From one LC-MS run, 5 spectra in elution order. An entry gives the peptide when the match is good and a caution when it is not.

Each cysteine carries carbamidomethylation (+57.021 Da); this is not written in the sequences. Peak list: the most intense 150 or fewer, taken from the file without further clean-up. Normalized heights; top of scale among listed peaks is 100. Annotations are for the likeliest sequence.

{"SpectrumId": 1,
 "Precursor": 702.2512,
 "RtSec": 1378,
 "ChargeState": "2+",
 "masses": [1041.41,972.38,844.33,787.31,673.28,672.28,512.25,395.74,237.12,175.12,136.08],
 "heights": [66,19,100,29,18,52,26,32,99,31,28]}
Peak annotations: 175.12 y1 +R, 512.25 y4 +SYS, 672.28 y5 +C, 787.31 y6 +D, 844.33 y7 +G, 972.38 y8 +Q, 1041.41 y9-H3PO4, 237.12 a2, 136.08 Imm-Y, 673.28 y5 isotope
Matches: {"TYS[Phospho]QGDCSYSR": 0.95}
Molecular formula: C53H79N16O25PS
Observed mass: 1402.488 Da

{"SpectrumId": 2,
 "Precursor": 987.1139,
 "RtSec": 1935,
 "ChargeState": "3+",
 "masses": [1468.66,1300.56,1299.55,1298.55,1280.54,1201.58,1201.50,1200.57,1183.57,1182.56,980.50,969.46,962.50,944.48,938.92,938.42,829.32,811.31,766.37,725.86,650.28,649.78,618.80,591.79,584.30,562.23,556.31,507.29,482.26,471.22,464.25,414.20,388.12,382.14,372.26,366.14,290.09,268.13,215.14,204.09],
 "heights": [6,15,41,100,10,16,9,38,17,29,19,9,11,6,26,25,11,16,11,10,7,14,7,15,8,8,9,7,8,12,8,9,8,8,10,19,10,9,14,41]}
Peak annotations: 372.26 y3 +PKK, 1201.50 y10, 1298.55 y11 +P, 649.78 y11²⁺, 1468.66 y13 +GI, 215.14 b2 +TL, 382.14 b3 +S[Phospho], 1200.57 y11-H3PO4, 1280.54 y11-H2O, 482.26 b5-H3PO4, 562.23 b5-H2O, 980.50 b11-H3PO4, 414.20 internal-PTSQ, 471.22 internal-PTSQG, 584.30 internal-PTSQGI, 650.28 y11²⁺ isotope, 1201.58 y11-H3PO4 isotope, 1299.55 y11 isotope, 1300.56 y11 2nd isotope
Matches: {"TLS[Phospho]PTPASATAPTSQGIPTSDEEST[Phospho]PKK": 0.40, "TLS[Phospho]PTPASATAPTSQGIPTSDEES[Phospho]TPKK": 0.25, "TLS[Phospho]PTPASATAPTSQGIPTS[Phospho]DEESTPKK": 0.15}
Positional isomers that this scan does not fully resolve.
Observed mass: 2958.320 Da

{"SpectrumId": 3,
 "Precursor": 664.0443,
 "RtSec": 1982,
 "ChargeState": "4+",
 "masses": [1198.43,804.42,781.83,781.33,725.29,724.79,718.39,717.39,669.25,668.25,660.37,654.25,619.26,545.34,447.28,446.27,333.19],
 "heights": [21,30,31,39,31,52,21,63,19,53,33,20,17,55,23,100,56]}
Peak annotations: 333.19 y3 +SAR, 446.27 y4 +L, 545.34 y5 +V, 660.37 y6 +D, 717.39 y7 +G, 804.42 y8 +S, 1198.43 b10, 668.25 b11²⁺ +H, 724.79 b12²⁺ +L, 781.33 b13²⁺ +I, 619.26 b11-H3PO4²⁺, 447.28 y4 isotope, 718.39 y7 isotope, 725.29 b12²⁺ isotope, 781.83 b13²⁺ isotope
Matches: {"TRS[Phospho]VEDDEEGHLICQSGDVLSAR": 0.75, "T[Phospho]RSVEDDEEGHLICQSGDVLSAR": 0.15}
Positional isomers that this scan does not fully resolve.
Observed mass: 2652.148 Da

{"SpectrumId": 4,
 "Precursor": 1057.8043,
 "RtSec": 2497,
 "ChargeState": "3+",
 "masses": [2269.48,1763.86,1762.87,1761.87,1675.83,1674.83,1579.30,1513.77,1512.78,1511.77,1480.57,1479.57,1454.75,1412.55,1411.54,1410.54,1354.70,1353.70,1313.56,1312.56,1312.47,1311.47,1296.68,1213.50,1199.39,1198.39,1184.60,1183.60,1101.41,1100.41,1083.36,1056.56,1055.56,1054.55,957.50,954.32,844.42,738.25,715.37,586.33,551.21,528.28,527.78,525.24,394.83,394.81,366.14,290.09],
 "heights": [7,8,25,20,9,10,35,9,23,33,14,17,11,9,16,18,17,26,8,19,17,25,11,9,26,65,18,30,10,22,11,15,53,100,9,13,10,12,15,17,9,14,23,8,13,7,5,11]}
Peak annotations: 586.33 y5, 715.37 y6 +E, 844.42 y7 +E, 957.50 y8 +L, 1054.55 y9 +P, 527.78 y9²⁺, 1183.60 y10 +E, 1296.68 y11 +L, 1353.70 y12 +G, 1454.75 y13 +T, 1511.77 y14 +G, 1674.83 y15 +Y, 1761.87 y16 +S, 738.25 b6, 954.32 b8 +SE, 1083.36 b9 +E, 1198.39 b10 +D, 1311.47 b11 +L, 1410.54 b12 +V, 525.24 b5-H3PO4, 1100.41 b10-H3PO4, 1213.50 b11-H3PO4, 1312.56 b12-H3PO4, 1479.57 b13-H2O, 528.28 y9²⁺ isotope, 1055.56 y9 isotope, 1056.56 y9 2nd isotope, 1101.41 b10-H3PO4 isotope, 1184.60 y10 isotope, 1199.39 b10 isotope, 1312.47 b11 isotope, 1313.56 b12-H3PO4 isotope, 1354.70 y12 isotope, 1411.54 b12 isotope, 1412.55 b12 2nd isotope, 1480.57 b13-H2O isotope, 1512.78 y14 isotope, 1513.77 y14 2nd isotope, 1675.83 y15 isotope, 1762.87 y16 isotope, 1763.86 y16 2nd isotope
Matches: {"[Acetyl]-AARDS[Phospho]DSEEDLVSYGTGLEPLEEGERPK": 0.95}
Molecular formula: C129H204N35O56P
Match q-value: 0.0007
Observed mass: 3170.391 Da

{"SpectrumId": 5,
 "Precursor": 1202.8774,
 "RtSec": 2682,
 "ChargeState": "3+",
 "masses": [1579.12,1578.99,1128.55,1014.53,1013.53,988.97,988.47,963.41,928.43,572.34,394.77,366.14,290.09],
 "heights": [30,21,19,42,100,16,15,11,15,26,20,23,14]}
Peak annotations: 572.34 y6, 1013.53 y10, 1128.55 y11 +D, 928.43 b9, 1014.53 y10 isotope
Matches: {"EVDPSTGELQSLQMPESEGPS[Phospho]SLDPSQEGPTGLK": 0.15, "EVDPSTGELQSLQMPESEGPSS[Phospho]LDPSQEGPTGLK": 0.15, "EVDPSTGELQSLQMPES[Phospho]EGPSSLDPSQEGPTGLK": 0.15, "EVDPSTGELQS[Phospho]LQMPESEGPSSLDPSQEGPTGLK": 0.10}
Positional isomers that this scan does not fully resolve.
Observed mass: 3605.610 Da

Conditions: The sample is from Homo sapiens. Conditions of this sample: strain: U2OS; material: cells; genotype: stable HA-RelA expression; treatment: etoposide; dose: 50 µM; time: 120 min; medium: DMEM with 10% FBS; extract: anti-HA RelA immunoprecipitation, TiO2 phosphopeptide enrichment. Proteolysis: trypsin. Fragment spectra were generated by HCD and measured on Q Exactive HF.